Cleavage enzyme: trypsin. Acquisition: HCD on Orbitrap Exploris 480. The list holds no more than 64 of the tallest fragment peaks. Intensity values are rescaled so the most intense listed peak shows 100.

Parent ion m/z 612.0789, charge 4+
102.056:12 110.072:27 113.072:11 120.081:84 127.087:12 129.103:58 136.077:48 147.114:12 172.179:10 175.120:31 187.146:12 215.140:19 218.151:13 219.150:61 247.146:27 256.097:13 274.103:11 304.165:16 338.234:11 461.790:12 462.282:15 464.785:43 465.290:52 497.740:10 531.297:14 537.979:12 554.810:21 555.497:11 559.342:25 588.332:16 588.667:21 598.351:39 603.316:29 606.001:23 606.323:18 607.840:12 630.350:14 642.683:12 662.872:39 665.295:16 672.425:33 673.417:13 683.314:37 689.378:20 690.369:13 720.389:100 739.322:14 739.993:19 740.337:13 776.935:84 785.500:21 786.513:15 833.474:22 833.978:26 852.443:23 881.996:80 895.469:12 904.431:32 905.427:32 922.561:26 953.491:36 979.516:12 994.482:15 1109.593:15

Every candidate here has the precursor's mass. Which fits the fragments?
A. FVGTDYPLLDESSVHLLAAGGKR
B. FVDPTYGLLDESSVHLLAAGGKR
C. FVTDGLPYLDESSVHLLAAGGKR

Candidate A, FVGTDYPLLDESSVHLLAAGGKR. Compare the matched b and y ions: 18 for A, 13 for B and 13 for C.

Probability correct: 99%
Explained peaks:
102.056	immonium E
110.072	immonium H
120.081	immonium F
136.077	immonium Y
175.120	y1
219.150	a2
247.146	b2
256.097	GTD-H2O internal
274.103	GTD internal
304.165	b3
461.790	y9(2+)
559.342	y6
588.332	y17(3+)
588.667	y17(3+) 13C
598.351	y12(2+)
642.683	y18(3+)
662.872	y13(2+)
665.295	b6-H2O
672.425	y7
683.314	b6
720.389	y14(2+)
776.935	y15(2+)
785.500	y8
833.474	y16(2+)
833.978	y16(2+) 13C
881.996	y17(2+)
922.561	y9
979.516	b18(2+)